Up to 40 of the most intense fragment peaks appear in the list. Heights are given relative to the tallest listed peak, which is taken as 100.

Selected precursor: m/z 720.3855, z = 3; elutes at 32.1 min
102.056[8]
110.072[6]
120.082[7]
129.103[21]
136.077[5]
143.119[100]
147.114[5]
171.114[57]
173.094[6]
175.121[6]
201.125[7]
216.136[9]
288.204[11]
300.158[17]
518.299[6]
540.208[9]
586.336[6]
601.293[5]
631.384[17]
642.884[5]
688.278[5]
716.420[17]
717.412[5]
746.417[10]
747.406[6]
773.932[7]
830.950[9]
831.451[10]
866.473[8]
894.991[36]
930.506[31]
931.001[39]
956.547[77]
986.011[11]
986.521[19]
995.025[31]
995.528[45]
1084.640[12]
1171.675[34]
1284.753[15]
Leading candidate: AVEAGANDFISKPIDLTELR [99%]
Elemental formula: C95H155N25O32
Precursor mass error: +3.6 ppm
Explained intensity: 90%
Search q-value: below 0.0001
Source protein: Two-component system response regulator (C3Y92_15415, A0A4P6HS41)
Protein positions: 95-114
Measured neutral mass: 2158.135 Da
What each peak is:
m/z 175.121: y1
m/z 288.204: y2
m/z 518.299: y4
m/z 631.384: y5
m/z 746.417: y6
m/z 956.547: y8
m/z 1084.640: y9
m/z 1171.675: y10
m/z 586.336: y10^2+
m/z 1284.753: y11
m/z 642.884: y11^2+
m/z 716.420: y12^2+
m/z 773.932: y13^2+
m/z 830.950: y14^2+
m/z 866.473: y15^2+
m/z 894.991: y16^2+
m/z 930.506: y17^2+
m/z 995.025: y18^2+
m/z 171.114: b2
m/z 300.158: b3
m/z 986.011: y18-H2O^2+
m/z 986.521: y18-NH3^2+
m/z 143.119: a2
m/z 201.125: internal IS
m/z 216.136: internal SK
m/z 102.056: E immonium
m/z 120.082: F immonium
m/z 831.451: y14^2+ isotope
m/z 931.001: y17^2+ isotope
m/z 995.528: y18^2+ isotope

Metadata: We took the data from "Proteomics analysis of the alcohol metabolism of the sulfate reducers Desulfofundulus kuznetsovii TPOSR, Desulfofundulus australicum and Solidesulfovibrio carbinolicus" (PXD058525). Digestion of the proteins employed trypsin. Spectra were acquired by HCD fragmentation; the instrument was Orbitrap Exploris 480.